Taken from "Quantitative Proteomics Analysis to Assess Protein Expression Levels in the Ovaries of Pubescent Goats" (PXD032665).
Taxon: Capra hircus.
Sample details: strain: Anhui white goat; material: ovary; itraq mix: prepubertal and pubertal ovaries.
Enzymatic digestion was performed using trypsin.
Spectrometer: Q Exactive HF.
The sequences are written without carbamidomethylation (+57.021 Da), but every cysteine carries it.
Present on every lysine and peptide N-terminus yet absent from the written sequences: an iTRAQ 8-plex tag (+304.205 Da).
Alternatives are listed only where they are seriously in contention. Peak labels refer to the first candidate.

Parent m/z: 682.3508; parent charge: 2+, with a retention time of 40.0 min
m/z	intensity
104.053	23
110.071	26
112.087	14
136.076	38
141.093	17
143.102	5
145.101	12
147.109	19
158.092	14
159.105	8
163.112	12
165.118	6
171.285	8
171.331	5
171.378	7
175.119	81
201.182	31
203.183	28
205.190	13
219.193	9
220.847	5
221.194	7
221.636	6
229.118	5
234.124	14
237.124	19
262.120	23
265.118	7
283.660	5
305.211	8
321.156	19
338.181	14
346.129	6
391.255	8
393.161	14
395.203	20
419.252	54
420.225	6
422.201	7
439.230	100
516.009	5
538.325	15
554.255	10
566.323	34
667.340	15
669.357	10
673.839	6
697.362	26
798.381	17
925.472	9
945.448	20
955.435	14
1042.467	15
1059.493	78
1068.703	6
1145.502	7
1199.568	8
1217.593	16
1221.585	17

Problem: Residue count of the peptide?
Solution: Its length is 8 residues.

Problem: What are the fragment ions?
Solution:
175.119	y1 +R
338.181	y2 +Y
439.230	y3 +T
554.255	y4 +D
667.340	y5 +I
798.381	y6 +M
945.448	y7 +F
419.252	b1 +N
566.323	b2 +F
697.362	b3 +M
925.472	b5 +ID
158.092	y1-NH3
321.156	y2-NH3
422.201	y3-NH3
538.325	a2
673.839	prec-NH3 2+
229.118	int ID
237.124	int TY-CO
265.118	int TY
104.053	imm(M)
112.087	imm(R-NH3)
136.076	imm(Y)
305.211	tag ion

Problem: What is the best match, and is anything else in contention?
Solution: NFMIDTYR, confident, 99%

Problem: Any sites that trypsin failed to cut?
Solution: None.